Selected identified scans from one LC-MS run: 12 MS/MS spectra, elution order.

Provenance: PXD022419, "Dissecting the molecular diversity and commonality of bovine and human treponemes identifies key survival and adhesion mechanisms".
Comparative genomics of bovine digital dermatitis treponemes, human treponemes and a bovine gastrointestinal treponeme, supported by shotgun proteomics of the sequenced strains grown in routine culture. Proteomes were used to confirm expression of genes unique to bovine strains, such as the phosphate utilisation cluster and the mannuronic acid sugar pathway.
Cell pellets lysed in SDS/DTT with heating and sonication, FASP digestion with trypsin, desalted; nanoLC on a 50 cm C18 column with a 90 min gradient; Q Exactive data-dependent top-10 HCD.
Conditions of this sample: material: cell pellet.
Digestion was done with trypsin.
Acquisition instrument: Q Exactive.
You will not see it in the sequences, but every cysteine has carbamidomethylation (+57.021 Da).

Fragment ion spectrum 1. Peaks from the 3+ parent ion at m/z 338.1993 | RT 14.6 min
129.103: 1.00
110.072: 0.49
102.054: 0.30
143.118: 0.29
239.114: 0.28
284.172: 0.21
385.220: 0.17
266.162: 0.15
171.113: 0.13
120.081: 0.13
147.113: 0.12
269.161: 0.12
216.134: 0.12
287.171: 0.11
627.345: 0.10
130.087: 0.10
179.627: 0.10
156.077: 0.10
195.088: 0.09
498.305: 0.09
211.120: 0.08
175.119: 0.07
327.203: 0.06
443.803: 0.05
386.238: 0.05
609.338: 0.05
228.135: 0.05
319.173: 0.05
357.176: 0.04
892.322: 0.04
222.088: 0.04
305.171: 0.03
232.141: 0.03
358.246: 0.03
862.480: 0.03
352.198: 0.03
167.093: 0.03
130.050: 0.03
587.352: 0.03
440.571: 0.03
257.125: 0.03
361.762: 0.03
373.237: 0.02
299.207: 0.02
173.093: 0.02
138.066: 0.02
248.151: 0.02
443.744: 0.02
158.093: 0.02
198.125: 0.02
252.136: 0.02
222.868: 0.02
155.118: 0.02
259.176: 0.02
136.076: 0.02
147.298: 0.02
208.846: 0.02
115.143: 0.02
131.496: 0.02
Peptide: SKAVELTHK (0.99)
Ions assigned: 102.054: E immonium; 110.072: H immonium; 129.103: y1-18; 130.087: y1-17; 147.113: y1; 198.125: b2-18; 216.134: b2; 259.176: a3; 266.162: y2-18; 269.161: b3-18; 284.172: y2; 287.171: b3; 299.207: internal KAV; 305.171: y5-18^2+; 352.198: internal LTH; 358.246: a4; 385.220: y3; 386.238: b4; 498.305: y4; 609.338: y5-18; 627.345: y5

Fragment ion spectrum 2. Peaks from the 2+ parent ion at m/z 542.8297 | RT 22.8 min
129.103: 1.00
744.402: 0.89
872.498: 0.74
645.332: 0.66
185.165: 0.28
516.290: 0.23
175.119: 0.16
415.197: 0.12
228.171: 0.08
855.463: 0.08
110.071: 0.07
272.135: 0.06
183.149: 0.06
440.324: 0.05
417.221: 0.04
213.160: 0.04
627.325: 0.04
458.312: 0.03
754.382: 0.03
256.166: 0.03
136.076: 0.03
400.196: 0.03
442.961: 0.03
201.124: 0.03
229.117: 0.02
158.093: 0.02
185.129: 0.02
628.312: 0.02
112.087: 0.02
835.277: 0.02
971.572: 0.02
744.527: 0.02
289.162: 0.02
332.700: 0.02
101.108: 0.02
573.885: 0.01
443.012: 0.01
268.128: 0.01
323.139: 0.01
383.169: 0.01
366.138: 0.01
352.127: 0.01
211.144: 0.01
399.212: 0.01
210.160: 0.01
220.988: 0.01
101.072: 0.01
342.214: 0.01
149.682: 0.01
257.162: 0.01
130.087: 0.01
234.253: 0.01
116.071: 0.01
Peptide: LVKVEVQNR (0.99)
Ions assigned: 101.072: Q immonium; 101.108: K immonium; 112.087: R-17 immonium; 158.093: y1-17; 175.119: y1; 185.165: a2; 201.124: internal VE-28; 213.160: b2; 228.171: internal VK; 229.117: internal VE; 272.135: y2-17; 289.162: y2; 399.212: y3-18; 400.196: y3-17; 417.221: y3; 440.324: b4; 516.290: y4; 627.325: y5-18; 628.312: y5-17; 645.332: y5; 744.402: y6; 855.463: y7-17; 872.498: y7; 971.572: y8

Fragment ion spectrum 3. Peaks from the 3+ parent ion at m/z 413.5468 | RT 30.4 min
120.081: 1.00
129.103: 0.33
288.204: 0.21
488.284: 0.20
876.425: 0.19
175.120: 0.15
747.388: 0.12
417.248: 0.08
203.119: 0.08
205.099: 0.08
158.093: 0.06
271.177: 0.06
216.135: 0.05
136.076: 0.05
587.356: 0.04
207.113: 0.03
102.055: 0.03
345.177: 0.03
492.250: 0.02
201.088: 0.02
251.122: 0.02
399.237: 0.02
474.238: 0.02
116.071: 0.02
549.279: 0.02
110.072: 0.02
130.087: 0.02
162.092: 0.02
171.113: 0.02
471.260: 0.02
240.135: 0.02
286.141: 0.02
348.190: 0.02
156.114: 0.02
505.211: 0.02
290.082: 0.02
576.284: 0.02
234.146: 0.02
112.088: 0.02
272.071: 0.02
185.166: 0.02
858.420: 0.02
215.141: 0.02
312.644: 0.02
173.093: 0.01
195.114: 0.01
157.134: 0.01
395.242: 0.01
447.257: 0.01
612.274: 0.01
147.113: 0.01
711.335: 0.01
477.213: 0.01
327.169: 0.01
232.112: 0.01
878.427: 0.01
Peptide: FSKECVAELR (0.99)
Ions assigned: 102.055: E immonium; 112.088: R-17 immonium; 120.081: F immonium; 158.093: y1-17; 171.113: internal VA; 173.093: internal AE-28; 175.120: y1; 201.088: internal AE; 207.113: a2; 216.135: internal SK; 271.177: y2-17; 272.071: internal EC-18; 288.204: y2; 290.082: internal EC; 327.169: internal SKE-18; 345.177: internal SKE; 399.237: y3-18; 417.248: y3; 471.260: y4-17; 474.238: b4-18; 488.284: y4; 492.250: b4; 505.211: internal SKEC; 587.356: y5; 747.388: y6; 858.420: y7-18; 876.425: y7

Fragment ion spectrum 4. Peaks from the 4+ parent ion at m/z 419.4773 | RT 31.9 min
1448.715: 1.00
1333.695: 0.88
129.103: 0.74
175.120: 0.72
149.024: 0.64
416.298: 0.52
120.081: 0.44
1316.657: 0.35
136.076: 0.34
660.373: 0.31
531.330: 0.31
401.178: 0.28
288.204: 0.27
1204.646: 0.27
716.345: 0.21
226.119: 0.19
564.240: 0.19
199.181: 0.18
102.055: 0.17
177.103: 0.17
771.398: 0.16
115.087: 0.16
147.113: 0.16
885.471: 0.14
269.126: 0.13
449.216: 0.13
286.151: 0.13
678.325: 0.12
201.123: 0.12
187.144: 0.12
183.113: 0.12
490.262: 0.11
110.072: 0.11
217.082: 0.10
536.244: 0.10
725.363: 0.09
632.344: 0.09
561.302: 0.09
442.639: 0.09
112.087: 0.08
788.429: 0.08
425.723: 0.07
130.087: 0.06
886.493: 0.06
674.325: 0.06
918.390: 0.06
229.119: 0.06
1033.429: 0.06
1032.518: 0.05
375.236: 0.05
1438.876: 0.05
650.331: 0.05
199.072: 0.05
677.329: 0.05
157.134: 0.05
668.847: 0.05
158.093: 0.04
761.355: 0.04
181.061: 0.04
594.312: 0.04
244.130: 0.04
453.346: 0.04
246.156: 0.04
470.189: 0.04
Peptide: ILDERYPQEDKIR (0.99)
Ions assigned: 102.055: E immonium; 112.087: R-17 immonium; 136.076: Y immonium; 158.093: y1-17; 175.120: y1; 199.181: a2; 201.123: internal LD-28; 226.119: internal PQ; 229.119: internal LD; 244.130: internal DK; 286.151: internal ER; 288.204: y2; 401.178: internal DER; 416.298: y3; 449.216: internal ERY; 470.189: internal PQED; 531.330: y4; 564.240: internal DERY; 594.312: y9-17^2+; 660.373: y5; 716.345: y11-17^2+; 771.398: y6-17; 788.429: y6; 885.471: y7; 1204.646: y9; 1316.657: y10-17; 1333.695: y10; 1448.715: y11

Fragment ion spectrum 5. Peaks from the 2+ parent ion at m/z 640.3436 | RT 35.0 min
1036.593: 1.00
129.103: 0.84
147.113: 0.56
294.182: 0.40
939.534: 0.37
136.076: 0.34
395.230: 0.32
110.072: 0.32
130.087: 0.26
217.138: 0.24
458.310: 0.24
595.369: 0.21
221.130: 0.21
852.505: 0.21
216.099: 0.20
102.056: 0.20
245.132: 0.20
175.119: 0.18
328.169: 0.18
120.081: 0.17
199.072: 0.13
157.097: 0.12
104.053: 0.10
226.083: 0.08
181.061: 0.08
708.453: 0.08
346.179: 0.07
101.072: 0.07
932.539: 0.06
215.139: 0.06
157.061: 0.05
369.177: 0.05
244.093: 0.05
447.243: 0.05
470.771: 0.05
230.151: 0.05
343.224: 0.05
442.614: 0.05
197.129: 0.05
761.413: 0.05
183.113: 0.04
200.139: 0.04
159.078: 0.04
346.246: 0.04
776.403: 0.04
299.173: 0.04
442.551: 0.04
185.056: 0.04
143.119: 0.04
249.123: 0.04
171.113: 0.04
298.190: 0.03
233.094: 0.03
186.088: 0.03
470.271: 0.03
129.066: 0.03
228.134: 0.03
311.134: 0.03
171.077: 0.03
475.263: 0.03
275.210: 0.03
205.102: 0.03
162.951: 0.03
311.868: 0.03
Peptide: NEPSGSLHGILR (0.99)
Ions assigned: 102.056: E immonium; 110.072: H immonium; 175.119: y1; 216.099: a2; 226.083: b2-18; 244.093: b2; 458.310: y4; 470.271: y9^2+; 595.369: y5; 708.453: y6; 852.505: y8; 939.534: y9; 1036.593: y10

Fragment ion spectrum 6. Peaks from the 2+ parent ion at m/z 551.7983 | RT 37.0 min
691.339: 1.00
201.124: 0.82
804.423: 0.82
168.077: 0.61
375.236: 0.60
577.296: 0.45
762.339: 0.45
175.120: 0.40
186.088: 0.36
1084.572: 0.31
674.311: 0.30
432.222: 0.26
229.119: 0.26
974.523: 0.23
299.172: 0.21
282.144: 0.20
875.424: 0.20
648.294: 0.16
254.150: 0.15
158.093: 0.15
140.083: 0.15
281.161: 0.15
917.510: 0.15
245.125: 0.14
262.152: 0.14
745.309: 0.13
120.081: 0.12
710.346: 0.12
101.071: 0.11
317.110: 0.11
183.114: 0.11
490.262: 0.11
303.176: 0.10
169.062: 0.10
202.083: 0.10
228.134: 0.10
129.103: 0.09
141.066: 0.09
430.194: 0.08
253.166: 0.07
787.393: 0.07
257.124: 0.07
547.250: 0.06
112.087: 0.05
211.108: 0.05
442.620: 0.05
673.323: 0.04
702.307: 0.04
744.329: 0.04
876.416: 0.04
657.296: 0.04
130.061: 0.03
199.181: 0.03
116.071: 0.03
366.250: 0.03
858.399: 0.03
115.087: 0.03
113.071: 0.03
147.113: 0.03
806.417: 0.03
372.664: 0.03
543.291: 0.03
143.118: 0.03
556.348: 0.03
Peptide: QGILNSDISR (0.99)
Ions assigned: 101.071: a1; 112.087: R-17 immonium; 158.093: a2; 168.077: b2-18; 169.062: b2-17; 175.120: y1; 183.114: internal IS-18; 186.088: b2; 201.124: internal IS; 202.083: internal NS; 228.134: internal LN; 245.125: y2-17; 262.152: y2; 281.161: b3-18; 282.144: b3-17; 299.172: b3; 317.110: internal NSD; 375.236: y3; 430.194: internal LNSD; 490.262: y4; 577.296: y5; 673.323: y6-18; 674.311: y6-17; 691.339: y6; 710.346: b7-18; 787.393: y7-17; 804.423: y7; 917.510: y8; 974.523: y9
Another precursor seems to contribute: DLLNTDEGAR (2+, m/z 552.27): 229.119: b2; 303.176: y3; 432.222: y4; 547.250: y5; 648.294: y6; 762.339: y7; 875.424: y8

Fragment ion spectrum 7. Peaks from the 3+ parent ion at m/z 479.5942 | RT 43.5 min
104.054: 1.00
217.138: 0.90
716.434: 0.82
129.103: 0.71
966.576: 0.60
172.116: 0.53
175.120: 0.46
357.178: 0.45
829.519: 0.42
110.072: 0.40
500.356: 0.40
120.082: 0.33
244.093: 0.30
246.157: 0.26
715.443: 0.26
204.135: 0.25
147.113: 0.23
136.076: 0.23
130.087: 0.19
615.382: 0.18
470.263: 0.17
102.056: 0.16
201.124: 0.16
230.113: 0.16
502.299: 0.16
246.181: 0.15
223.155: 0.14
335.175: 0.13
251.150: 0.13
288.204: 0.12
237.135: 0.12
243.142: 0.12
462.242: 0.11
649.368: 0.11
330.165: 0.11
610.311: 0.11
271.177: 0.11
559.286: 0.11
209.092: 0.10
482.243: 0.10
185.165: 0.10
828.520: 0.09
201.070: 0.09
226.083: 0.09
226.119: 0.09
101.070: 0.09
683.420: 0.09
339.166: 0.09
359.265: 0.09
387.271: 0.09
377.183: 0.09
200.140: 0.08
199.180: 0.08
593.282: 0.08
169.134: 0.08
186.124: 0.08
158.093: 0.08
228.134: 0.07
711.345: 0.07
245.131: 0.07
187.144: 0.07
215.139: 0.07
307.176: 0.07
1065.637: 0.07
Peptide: KLNEQITQFMGK (0.99)
Ions assigned: 101.070: Q immonium; 102.056: E immonium; 104.054: M immonium; 120.082: F immonium; 129.103: y1-18; 130.087: y1-17; 147.113: y1; 186.124: y2-18; 204.135: y2; 243.142: b4^2+; 335.175: y3; 482.243: y4; 593.282: y5-17; 711.345: y6
Another precursor seems to contribute: MNKVHITDLVLR (3+, m/z 480.28): 175.120: y1; 288.204: y2; 387.271: y3; 500.356: y4; 610.311: b5; 615.382: y5; 716.434: y6; 829.519: y7; 966.576: y8; 1065.637: y9

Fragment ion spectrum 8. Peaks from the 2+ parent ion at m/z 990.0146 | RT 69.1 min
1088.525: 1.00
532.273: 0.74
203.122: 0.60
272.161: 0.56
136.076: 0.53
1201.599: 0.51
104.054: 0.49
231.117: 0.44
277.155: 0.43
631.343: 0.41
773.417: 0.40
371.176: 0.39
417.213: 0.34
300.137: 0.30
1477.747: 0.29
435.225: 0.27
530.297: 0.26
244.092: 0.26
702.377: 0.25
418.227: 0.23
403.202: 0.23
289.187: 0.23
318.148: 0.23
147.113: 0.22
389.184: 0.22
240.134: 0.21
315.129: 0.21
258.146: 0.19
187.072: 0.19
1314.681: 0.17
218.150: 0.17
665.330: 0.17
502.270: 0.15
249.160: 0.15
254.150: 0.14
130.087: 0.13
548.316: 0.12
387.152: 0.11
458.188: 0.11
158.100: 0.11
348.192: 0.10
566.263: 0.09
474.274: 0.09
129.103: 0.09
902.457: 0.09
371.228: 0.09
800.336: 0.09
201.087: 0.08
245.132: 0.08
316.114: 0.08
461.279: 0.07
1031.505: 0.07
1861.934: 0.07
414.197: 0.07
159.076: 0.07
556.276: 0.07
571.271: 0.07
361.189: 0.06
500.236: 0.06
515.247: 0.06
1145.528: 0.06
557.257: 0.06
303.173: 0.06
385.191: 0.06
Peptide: MVSALYLIGEEAAVNEAAK (0.99)
Ions assigned: 104.054: M immonium; 129.103: y1-18; 130.087: y1-17; 136.076: Y immonium; 147.113: y1; 159.076: internal SA; 187.072: internal GE; 201.087: internal EA; 203.122: a2; 218.150: y2; 231.117: b2; 240.134: internal VSA-18; 244.092: internal NE; 249.160: internal LY-28; 258.146: internal VSA; 272.161: y3-17; 277.155: internal LY; 289.187: y3; 300.137: b3-18; 315.129: internal NEA; 316.114: internal GEE; 318.148: b3; 348.192: internal ALY; 361.189: a4; 371.176: b4-18; 371.228: internal VSAL; 387.152: internal GEEA; 389.184: b4; 414.197: internal AVNE; 418.227: y4; 435.225: internal SALY; 461.279: internal ALYL; 474.274: a5; 502.270: b5; 515.247: y5-17; 532.273: y5; 631.343: y6; 665.330: b6; 702.377: y7; 773.417: y8; 902.457: y9; 1031.505: y10; 1088.525: y11; 1201.599: y12; 1314.681: y13; 1477.747: y14

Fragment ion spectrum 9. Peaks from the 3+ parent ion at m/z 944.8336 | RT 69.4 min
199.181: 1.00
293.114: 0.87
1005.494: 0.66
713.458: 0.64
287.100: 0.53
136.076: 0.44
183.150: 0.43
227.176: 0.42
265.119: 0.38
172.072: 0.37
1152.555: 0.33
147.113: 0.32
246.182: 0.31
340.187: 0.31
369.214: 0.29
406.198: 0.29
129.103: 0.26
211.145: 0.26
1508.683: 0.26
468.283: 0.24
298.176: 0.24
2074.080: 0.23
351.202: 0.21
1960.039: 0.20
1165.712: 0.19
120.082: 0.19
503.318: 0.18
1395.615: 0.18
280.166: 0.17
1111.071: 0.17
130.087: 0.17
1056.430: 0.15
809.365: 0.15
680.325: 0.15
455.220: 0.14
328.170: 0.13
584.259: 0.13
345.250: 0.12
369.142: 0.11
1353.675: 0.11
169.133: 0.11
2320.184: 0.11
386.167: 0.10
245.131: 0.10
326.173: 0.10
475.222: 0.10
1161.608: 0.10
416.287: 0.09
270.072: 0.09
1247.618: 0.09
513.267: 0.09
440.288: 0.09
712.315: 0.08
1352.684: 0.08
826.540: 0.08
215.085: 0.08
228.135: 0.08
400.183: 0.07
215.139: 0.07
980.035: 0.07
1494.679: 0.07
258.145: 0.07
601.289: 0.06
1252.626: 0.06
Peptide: LLNGDVFDSSYDRGQPIEIPLSAVVK (0.99)
Ions assigned: 120.082: F immonium; 129.103: y1-18; 130.087: y1-17; 136.076: Y immonium; 147.113: y1; 199.181: a2; 227.176: b2; 246.182: y2; 258.145: internal SAV; 280.166: internal PLS-18; 287.100: internal NGD; 298.176: internal PLS; 340.187: internal PIE; 345.250: y3; 369.214: internal PLSA; 386.167: internal NGDV; 400.183: internal LNGD; 416.287: y4; 468.283: internal PLSAV; 503.318: y5; 513.267: b5; 713.458: y7; 826.540: y8; 980.035: y18^2+; 1111.071: y20^2+; 1165.712: y11; 2074.080: y19
Another precursor seems to contribute: YELMTVFPVEEEQFK (2+, m/z 944.96): 293.114: b2; 406.198: b3; 680.325: y5; 809.365: y6; 1005.494: y8; 1152.555: y9

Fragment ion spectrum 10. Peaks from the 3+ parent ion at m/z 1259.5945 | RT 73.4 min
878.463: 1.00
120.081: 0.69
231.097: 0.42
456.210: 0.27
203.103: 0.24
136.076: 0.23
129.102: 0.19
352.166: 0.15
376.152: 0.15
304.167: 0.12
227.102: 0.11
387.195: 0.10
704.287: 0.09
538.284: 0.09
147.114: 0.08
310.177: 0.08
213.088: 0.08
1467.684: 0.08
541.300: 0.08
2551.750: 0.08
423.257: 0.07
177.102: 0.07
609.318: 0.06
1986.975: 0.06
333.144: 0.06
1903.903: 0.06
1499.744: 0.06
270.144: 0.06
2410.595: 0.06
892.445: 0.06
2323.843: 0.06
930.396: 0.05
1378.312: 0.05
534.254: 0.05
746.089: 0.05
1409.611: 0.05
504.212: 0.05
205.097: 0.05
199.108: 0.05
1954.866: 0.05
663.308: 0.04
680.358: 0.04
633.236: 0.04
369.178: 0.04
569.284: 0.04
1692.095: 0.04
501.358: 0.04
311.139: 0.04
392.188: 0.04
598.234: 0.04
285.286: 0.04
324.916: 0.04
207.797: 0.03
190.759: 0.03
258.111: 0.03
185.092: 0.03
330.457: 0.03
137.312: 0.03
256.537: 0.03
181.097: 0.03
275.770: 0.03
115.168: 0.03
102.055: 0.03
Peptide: TEVGFFYPEPDYQEAVKDYTGAEYVPTAADLYK (0.90)
Ions assigned: 102.055: E immonium; 120.081: F immonium; 129.102: y1-18; 136.076: Y immonium; 147.114: y1; 177.102: internal GF-28; 181.097: internal PT-18; 199.108: internal PT; 203.103: a2; 205.097: internal GF; 213.088: b2-18; 227.102: internal PE; 231.097: b2; 270.144: internal PTA; 304.167: internal VGF; 310.177: y2; 311.139: internal FY; 352.166: internal GFF; 369.178: b4-18; 376.152: internal PDY; 423.257: y3; 456.210: internal PTAAD; 534.254: b5; 538.284: y4; 609.318: y5; 663.308: b6-18; 680.358: y6; 704.287: internal PDYQEA; 878.463: y8; 1986.975: y18-17

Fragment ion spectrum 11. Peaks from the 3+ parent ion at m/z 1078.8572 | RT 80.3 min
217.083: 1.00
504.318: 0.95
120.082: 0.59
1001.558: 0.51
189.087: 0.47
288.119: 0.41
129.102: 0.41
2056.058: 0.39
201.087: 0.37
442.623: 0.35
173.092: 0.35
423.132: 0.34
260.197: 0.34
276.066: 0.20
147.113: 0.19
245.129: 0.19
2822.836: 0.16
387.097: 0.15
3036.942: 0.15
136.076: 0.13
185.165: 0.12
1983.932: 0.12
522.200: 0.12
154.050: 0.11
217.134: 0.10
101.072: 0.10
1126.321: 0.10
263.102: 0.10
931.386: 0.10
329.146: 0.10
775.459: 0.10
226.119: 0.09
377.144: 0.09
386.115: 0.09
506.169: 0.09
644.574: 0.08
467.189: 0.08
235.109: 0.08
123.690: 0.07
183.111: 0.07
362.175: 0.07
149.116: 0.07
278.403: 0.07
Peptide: SEAEQCDFVIFGGDFAAFNKPETGLPFLK (0.90)
Ions assigned: 101.072: Q immonium; 120.082: F immonium; 129.102: y1-18; 147.113: y1; 173.092: internal EA-28; 189.087: a2; 201.087: internal EA; 217.083: b2; 217.134: internal PF-28; 235.109: internal DF-28; 245.129: internal PF; 260.197: y2; 263.102: internal DF; 276.066: internal CD; 288.119: b3; 329.146: internal AEQ; 377.144: internal FGGD; 423.132: internal CDF; 504.318: y4; 522.200: internal CDFV; 775.459: y7; 1001.558: y9; 2056.058: y19

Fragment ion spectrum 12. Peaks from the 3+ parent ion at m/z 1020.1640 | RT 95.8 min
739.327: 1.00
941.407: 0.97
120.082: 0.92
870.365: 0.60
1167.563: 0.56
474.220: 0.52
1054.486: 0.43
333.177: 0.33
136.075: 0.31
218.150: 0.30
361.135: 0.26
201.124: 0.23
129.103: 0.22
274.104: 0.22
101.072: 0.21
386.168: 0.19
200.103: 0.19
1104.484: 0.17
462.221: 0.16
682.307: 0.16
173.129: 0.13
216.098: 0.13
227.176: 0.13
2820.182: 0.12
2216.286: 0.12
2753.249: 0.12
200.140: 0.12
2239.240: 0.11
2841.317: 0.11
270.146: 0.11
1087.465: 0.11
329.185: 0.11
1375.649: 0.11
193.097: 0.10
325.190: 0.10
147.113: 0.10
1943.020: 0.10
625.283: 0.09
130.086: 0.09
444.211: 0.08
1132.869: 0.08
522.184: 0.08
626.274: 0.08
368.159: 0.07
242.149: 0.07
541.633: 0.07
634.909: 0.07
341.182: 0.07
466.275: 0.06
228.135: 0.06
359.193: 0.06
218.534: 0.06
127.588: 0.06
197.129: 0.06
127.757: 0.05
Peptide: ISSADPSNSSSAFAQLTNILLAMGGYEDAK (0.99)
Ions assigned: 101.072: Q immonium; 120.082: F immonium; 129.103: y1-18; 130.086: y1-17; 136.075: Y immonium; 147.113: y1; 173.129: a2; 200.103: internal AQ; 200.140: y2-18; 201.124: b2; 216.098: internal TN; 218.150: y2; 227.176: internal IL; 228.135: internal NI; 242.149: internal QL; 270.146: b3-18; 274.104: internal SAD; 329.185: internal LTN; 333.177: y3; 341.182: b4-18; 359.193: b4; 361.135: internal SSAD; 386.168: internal PSNS; 444.211: y4-18; 462.221: y4; 474.220: b5; 625.283: y5; 682.307: y6; 739.327: y7; 870.365: y8; 941.407: y9; 1054.486: y10; 1087.465: b12-17; 1104.484: b12; 1167.563: y11; 2841.317: b28